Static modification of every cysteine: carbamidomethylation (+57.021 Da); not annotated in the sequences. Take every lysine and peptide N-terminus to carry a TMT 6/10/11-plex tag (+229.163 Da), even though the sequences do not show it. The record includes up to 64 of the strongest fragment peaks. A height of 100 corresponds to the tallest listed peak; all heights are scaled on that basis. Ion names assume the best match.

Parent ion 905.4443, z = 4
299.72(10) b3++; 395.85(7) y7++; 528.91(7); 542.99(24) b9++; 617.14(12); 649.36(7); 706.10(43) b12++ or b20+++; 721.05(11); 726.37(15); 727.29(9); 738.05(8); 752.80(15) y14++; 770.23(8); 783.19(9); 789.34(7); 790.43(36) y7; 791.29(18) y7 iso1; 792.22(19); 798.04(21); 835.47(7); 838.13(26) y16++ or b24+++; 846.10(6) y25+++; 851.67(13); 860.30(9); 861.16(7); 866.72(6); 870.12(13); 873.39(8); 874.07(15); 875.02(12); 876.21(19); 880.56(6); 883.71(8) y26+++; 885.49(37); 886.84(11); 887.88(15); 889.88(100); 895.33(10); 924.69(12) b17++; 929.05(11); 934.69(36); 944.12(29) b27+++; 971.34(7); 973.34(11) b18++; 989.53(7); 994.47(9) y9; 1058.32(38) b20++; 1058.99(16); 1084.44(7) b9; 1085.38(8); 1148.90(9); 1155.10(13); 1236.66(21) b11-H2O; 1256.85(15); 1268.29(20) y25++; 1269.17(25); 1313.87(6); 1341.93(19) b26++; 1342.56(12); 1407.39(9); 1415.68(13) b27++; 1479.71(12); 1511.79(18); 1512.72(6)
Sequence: RPDTGASGLP(ox)GRP(ox)GPP(ox)GPP(ox)GPP(ox)GENGFP(ox)GQM(ox)GIR, probability 30%; none of these, probability 70%
Observed mass: 3617.748 Da

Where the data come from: The sample comes from Mus musculus. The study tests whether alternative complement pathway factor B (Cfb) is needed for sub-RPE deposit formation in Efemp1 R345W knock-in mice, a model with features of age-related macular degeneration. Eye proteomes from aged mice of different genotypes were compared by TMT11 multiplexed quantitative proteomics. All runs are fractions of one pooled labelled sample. Digested with trypsin. Instrument: Orbitrap Fusion Lumos (fragmentation by CID). Fragment masses are of low resolution, good to about 0.5 m/z.